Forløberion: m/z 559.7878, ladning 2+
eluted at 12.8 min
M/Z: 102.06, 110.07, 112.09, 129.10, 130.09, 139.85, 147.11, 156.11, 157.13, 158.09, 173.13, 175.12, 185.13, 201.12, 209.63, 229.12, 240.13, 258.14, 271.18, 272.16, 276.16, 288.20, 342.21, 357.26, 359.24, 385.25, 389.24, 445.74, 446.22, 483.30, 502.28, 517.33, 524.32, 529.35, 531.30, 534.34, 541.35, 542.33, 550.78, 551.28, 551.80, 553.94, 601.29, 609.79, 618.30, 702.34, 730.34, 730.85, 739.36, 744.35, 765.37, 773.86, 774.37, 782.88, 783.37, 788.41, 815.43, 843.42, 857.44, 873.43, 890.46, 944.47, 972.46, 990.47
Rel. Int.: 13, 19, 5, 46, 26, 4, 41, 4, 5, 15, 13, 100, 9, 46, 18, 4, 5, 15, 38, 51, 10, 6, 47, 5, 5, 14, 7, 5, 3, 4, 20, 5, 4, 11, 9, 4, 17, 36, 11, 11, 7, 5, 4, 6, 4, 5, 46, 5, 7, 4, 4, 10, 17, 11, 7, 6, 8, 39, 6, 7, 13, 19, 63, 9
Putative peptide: DISREELEK
Confidence in the match: confident
Modified residues: none; Calculated mass: 1117.5615 Da; Share of listed intensity explained: 45%; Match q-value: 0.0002; Neutral mass: 1117.561 Da; Residues whose order the peaks leave open: S3-E5
Fragment assignments:
mz,ion
102.06,E immonium
112.09,R-NH3 immonium
129.10,y1-H2O
130.09,y1-NH3
147.11,y1
201.12,a2
229.12,b2
258.14,y2-H2O
276.16,y2
389.24,y3
445.74,y7²⁺
502.28,y8²⁺
550.78,precursor-H2O²⁺
551.28,precursor-NH3²⁺
601.29,b5
702.34,a6
730.34,b6
815.43,a7
843.42,b7
873.43,y7-NH3
890.46,y7
944.47,a8
972.46,b8

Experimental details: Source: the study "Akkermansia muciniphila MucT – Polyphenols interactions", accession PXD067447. Source species: Akkermansia muciniphila ATCC BAA-835. Proteins were proteolysed with trypsin. The instrument in this experiment was Orbitrap Exploris 480; ions were fragmented by HCD.